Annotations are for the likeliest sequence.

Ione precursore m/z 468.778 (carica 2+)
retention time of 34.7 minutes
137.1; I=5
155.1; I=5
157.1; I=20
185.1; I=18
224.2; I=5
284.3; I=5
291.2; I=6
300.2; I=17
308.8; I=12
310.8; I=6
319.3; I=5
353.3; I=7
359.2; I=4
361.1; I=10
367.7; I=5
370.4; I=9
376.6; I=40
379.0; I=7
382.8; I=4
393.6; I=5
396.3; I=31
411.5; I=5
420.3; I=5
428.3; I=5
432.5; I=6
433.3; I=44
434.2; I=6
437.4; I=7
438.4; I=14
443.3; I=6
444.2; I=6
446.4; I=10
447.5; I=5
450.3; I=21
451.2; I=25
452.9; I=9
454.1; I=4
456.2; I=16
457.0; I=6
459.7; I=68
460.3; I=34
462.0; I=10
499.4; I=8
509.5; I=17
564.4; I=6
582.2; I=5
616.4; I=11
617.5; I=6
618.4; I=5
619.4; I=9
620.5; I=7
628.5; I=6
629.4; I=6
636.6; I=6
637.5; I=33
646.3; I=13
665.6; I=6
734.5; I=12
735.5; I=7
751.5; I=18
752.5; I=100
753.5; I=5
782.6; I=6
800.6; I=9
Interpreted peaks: 137.1 y1-H2O | 155.1 y1 | 157.1 a2 | 185.1 b2 | 291.2 y2 | 300.2 b3 | 376.6 y6++ | 420.3 y3-H2O | 428.3 b4 | 433.3 y7++ | 438.4 y3 | 459.7 precursor-H2O++ | 499.4 b5 | 509.5 y4 | 628.5 b6-H2O | 629.4 b6-NH3 | 637.5 y5 | 646.3 b6 | 734.5 y6-H2O | 752.5 y6 | 753.5 y6 isotope | 782.6 b7
Sequence: ALDQAFK[+8.0142]K[+8.0142]
ID confidence: high, 99%
Lower-ranked matches: nothing close
Modifications: a heavy SILAC label on K7 and a heavy SILAC label on K8
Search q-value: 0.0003

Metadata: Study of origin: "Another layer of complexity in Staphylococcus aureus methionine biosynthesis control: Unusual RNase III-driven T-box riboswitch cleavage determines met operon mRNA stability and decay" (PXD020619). Organism of origin: Staphylococcus aureus subsp. aureus str. Newman. Protease used: trypsin. The data were collected using CID fragmentation. Fragment tolerance: 0.5 m/z.